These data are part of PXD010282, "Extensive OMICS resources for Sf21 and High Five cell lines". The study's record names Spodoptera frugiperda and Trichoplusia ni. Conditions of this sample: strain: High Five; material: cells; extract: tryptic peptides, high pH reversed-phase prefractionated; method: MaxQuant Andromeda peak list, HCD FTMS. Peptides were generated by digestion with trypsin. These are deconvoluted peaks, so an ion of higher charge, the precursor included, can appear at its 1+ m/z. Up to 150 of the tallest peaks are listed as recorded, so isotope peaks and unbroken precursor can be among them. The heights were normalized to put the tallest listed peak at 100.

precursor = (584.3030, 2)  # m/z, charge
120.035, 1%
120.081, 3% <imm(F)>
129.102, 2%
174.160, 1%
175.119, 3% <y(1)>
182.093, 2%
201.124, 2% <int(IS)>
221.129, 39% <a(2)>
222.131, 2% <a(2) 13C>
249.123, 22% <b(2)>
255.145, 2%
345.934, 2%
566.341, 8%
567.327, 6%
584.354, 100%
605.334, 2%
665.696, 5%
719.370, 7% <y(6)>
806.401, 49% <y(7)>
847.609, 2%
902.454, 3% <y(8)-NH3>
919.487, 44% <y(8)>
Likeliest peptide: TFISNTESIR
Probability: 99%
Cleavages seen: 4 of 9
Residues whose order the peaks leave open: T1-F2, N5-I9